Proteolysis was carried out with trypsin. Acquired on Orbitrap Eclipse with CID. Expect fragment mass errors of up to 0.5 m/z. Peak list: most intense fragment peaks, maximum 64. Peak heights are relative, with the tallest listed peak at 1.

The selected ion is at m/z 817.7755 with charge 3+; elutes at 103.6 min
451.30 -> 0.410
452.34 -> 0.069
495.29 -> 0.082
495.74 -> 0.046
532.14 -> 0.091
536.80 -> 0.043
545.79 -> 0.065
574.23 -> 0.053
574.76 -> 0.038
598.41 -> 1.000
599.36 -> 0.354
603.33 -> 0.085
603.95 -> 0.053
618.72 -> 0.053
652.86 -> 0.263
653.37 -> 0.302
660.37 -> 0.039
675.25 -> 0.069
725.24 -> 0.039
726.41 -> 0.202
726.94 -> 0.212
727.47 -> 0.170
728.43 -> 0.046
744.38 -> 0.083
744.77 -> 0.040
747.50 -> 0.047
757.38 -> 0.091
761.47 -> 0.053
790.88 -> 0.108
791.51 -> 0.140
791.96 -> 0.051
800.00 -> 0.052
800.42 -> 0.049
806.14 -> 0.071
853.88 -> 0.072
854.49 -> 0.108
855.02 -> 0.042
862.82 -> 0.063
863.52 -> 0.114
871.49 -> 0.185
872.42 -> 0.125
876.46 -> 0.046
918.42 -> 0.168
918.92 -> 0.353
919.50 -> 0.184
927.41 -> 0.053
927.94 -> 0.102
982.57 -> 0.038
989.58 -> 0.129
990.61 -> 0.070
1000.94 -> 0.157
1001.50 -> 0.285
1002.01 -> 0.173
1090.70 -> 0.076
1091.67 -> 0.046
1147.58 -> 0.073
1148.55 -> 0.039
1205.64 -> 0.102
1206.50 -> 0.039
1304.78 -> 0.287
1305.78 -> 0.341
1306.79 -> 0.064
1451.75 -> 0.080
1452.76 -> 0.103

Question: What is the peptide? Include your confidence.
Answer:
  [+304.2071]-LELTDITDVFEGSEFK[+304.2071] 0.99

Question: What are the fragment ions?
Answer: y2 = 598.41, y1 = 451.30, y2 13C = 599.36, b9 = 1304.78, b15++ = 1001.50, b9++ = 652.86, b10++ = 726.41, y5 = 871.49, y3 = 727.47, b14-H2O++ = 918.42, b6 = 989.58, y5 13C = 872.42, b11++ = 790.88, b8 = 1205.64, b14++ = 927.94, b8++ = 603.33, b6++ = 495.29, b10 = 1451.75, b7 = 1090.70, y7 = 1147.58, b6 13C = 990.61, y1 13C = 452.34, b4 = 761.47, y3 13C = 728.43, b5 = 876.46, b7 13C = 1091.67, y7 13C = 1148.55, b3 = 660.37, b8 13C = 1206.50, y6-H2O = 982.57